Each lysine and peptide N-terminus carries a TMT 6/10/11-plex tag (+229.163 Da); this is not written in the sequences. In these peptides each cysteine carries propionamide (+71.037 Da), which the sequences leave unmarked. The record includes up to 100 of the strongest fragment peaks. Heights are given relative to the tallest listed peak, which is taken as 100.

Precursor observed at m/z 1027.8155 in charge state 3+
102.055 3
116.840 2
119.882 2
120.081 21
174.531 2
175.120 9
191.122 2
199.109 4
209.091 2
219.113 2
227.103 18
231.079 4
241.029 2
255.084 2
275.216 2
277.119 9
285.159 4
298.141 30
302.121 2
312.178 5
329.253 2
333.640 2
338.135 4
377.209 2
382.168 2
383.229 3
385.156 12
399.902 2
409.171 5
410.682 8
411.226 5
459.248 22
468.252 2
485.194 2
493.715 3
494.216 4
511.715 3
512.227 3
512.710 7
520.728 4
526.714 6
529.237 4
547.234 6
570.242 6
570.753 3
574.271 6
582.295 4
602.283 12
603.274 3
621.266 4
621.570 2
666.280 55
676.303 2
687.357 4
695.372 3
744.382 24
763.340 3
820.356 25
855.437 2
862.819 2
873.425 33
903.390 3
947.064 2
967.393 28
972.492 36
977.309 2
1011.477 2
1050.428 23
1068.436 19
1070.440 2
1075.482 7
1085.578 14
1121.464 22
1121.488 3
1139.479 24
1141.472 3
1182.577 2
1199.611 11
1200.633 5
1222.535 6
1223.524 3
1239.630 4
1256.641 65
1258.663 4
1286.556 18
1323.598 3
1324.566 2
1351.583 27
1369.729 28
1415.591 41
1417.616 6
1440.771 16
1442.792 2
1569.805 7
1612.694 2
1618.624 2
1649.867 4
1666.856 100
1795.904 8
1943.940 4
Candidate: M(+15.99)CDPGM(+15.99)TAFEPEALGNLVEGLDFHR, 0.99
Mods: oxidation on M1 and oxidation on M6 | Calculated monoisotopic mass: 3080.4245 Da | Protein: Calcium/calmodulin-dependent protein kinase type II subunit alpha (Camk2a, P11798) | Organism: Mus musculus | Observed mass: 3080.425 Da | Order not shown by the fragments: C2-D3
Assignments: 1666.856 [y15]; 1256.641 [y11]; 666.280 [b3]; 1415.591 [b10]; 972.492 [y8]; 873.425 [y7]; 298.141 [internal PEA]; 1369.729 [y12]; 967.393 [b6]; 1351.583 [b10-CH4SO]; 820.356 [b5]; 744.382 [y6]; 1139.479 [b8]; 1050.428 [b7-H2O]; 1121.464 [b8-H2O]; 459.248 [y3]; 120.081 [immonium F]; 1068.436 [b7]; 1286.556 [b9]; 227.103 [internal EP]; 1440.771 [y13]; 1085.578 [y9]; 602.283 [b3-CH4SO]; 1199.611 [y10]; 277.119 [internal FE]; 175.120 [y1]; 1795.904 [y16]; 1569.805 [y14]; 1075.482 [b8-CH4SO]; 574.271 [y4]; 411.226 [internal PEAL]; 312.178 [y2]; 199.109 [internal EP-CO]; 687.357 [y5]; 285.159 [internal LGN]; 903.390 [b6-CH4SO]; 102.055 [immonium E]; 763.340 [b4]; 219.113 [internal AF]; 377.209 [b1]

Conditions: The sample comes from Mus musculus. Myelin purified from brain by sucrose gradient; acetone precipitation, DTT reduction, acrylamide alkylation, trypsin digestion, TMTsixplex labelling, OFFGEL fractionation (12 fractions), StageTip desalting; Easy-nLC C18 60 min gradient, Orbitrap Velos HCD top10. Sample conditions: material: brain myelin; mixed conditions: wild type and FA2H knockout at 6, 13 and 17 months. Proteolysis: trypsin. Run on LTQ Orbitrap Velos. Charge deconvolution was applied to those fragments whose charge was readable.